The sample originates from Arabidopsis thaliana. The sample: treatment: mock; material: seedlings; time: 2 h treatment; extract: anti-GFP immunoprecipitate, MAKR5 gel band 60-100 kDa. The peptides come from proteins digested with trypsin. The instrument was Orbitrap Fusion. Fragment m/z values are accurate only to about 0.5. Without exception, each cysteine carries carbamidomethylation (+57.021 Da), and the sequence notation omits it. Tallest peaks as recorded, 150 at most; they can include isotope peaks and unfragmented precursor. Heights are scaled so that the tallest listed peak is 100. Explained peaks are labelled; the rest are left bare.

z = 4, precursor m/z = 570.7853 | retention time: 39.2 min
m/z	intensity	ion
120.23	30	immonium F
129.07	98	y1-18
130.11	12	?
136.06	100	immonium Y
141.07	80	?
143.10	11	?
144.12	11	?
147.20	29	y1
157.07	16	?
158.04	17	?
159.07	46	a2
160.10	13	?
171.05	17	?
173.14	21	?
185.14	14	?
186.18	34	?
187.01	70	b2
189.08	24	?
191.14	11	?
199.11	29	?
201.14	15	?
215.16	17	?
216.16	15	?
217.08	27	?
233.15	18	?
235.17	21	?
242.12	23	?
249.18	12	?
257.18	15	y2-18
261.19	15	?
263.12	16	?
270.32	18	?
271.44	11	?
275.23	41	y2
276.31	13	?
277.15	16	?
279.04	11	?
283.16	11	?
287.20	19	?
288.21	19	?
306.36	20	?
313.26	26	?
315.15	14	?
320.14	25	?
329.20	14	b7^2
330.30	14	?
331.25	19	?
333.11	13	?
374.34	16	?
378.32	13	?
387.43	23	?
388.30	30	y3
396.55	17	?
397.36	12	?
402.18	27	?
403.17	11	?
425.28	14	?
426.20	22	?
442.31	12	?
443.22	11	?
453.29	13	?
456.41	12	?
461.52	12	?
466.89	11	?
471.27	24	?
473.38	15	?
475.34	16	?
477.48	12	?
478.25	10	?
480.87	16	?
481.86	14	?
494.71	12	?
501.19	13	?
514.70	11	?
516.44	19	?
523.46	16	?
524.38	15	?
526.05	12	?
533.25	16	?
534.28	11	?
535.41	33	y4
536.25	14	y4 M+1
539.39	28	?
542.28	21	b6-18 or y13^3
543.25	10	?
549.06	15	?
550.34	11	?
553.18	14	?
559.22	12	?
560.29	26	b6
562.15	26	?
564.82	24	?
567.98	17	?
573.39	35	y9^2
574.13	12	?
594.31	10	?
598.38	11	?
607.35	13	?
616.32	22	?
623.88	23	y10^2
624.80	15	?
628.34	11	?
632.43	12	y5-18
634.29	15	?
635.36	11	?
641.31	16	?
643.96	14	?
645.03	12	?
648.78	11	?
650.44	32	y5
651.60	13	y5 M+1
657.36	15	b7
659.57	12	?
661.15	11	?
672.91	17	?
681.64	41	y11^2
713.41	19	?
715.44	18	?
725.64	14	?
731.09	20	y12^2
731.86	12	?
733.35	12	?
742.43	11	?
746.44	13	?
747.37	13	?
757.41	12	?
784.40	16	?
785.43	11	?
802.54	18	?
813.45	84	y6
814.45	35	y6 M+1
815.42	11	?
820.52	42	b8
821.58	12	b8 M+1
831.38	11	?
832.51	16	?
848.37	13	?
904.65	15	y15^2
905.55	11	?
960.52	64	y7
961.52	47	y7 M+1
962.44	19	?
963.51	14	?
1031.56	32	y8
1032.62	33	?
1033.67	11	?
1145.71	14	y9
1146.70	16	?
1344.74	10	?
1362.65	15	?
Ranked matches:
#1 ADTGKSPYVDTNAFYDFLKK (very strong, 99%)
Modified residues: none; Calculated mass: 2279.1110 Da; Bonds covered: 16 of 19; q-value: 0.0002; Measured neutral mass: 2279.112 Da